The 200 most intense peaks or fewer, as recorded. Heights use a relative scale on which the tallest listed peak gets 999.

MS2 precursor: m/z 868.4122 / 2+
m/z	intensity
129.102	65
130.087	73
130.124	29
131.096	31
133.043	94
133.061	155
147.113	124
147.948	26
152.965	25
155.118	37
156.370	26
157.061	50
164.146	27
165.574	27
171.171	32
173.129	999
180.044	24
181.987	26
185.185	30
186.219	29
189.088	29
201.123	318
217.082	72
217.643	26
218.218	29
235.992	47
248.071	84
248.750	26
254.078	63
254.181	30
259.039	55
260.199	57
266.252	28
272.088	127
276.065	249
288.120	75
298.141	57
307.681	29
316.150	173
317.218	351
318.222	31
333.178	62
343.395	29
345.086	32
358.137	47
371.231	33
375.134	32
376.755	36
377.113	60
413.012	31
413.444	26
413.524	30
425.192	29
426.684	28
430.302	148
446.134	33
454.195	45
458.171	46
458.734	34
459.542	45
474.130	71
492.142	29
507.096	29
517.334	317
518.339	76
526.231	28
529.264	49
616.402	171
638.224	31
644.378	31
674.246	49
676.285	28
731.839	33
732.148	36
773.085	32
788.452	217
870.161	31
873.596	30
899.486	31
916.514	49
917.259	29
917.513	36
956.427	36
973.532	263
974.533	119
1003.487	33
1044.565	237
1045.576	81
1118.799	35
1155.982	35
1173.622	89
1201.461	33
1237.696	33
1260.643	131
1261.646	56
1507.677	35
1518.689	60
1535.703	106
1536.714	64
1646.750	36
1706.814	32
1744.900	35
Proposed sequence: TVDC(+57.02)SEAGQGDVSIGIK, confident
Mass error: +0.2 ppm
Share of listed intensity explained: 68%
Source protein: Filamin-C (FLNC, Q14315)
Location: 788-804
Protein's organism: Homo sapiens
Neutral mass: 1734.810 Da
Order not shown by the fragments: T1-V2, S5-E6, G10-D11
Matched peaks:
- y1-H2O, 129.102
- y1-NH3, 130.087
- C(cam) immonium, 133.043
- y1, 147.113
- a2, 173.129
- int SE-CO, 189.088
- b2, 201.123
- int SE, 217.082
- int C(+57.02)S, 248.071
- y2, 260.199
- int DC(+57.02), 276.065
- int SEA, 288.120
- b3-H2O, 298.141
- b3, 316.150
- y3, 317.218
- y3+i, 318.222
- int GQGD, 358.137
- int SIGI, 371.231
- int VDC(+57.02), 375.134
- int C(+57.02)SE, 377.113
- y4, 430.302
- b4-H2O, 458.171
- int DC(+57.02)SE, 492.142
- y5, 517.334
- y5+i, 518.339
- y6, 616.402
- b6-H2O, 674.246
- y8, 788.452
- y9-NH3, 899.486
- y9, 916.514
- y9+i, 917.513
- y10, 973.532
- y10+i, 974.533
- y11, 1044.565
- y11+i, 1045.576
- y13, 1260.643
- y13+i, 1261.646
- y15, 1535.703
- y15+i, 1536.714

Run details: Sample source (organism): Homo sapiens. Sample details: clinical group: histologically normal; time: adult; material: heart; extract: basic reversed-phase peptide fractionation; method: basic reversed-phase fractionation, LTQ Orbitrap Elite; fraction: 16. Fragmented using HCD.